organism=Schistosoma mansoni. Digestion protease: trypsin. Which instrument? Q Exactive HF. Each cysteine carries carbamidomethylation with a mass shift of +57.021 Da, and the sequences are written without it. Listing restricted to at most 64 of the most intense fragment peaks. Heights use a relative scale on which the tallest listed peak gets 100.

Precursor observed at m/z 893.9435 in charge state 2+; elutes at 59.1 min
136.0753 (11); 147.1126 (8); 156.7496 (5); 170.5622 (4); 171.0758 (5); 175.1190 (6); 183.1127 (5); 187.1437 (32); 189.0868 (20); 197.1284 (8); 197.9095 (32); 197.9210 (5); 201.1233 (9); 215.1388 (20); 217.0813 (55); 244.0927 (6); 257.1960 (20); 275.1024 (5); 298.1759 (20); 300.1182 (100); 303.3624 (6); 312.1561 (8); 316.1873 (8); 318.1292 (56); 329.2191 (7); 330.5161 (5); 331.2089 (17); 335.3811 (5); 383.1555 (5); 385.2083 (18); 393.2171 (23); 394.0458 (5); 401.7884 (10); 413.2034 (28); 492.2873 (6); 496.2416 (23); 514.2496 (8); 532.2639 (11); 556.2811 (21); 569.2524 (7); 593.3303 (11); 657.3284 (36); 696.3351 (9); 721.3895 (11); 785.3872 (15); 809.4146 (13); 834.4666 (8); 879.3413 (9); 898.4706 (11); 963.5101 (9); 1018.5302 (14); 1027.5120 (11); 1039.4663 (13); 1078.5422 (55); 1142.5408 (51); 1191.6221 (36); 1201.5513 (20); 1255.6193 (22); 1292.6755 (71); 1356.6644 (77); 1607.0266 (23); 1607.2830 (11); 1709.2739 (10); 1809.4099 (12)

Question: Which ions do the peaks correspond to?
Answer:
136.08 → imm Y
147.11 → y1
187.14 → internal TI-CO
189.09 → a2
197.13 → internal TI-H2O
215.14 → internal TI
217.08 → b2
298.18 → internal TIT-H2O
300.12 → b3-H2O
316.19 → internal TIT
318.13 → b3
329.22 → y3-CH4SO
393.22 → y3
413.20 → b4-H2O
514.25 → b5-H2O
532.26 → b5
556.28 → y4
593.33 → y5-CH4SO
657.33 → y5
721.39 → y6-CH4SO
785.39 → y6
834.47 → y7-CH4SO
898.47 → y7
963.51 → y8-CH4SO
1027.51 → y8
1078.54 → y9-CH4SO
1142.54 → y9
1191.62 → y10-CH4SO
1255.62 → y10
1292.68 → y11-CH4SO
1356.66 → y11

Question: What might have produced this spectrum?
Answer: SETITIDELQTYM[Oxidation]VK
ID confidence: secure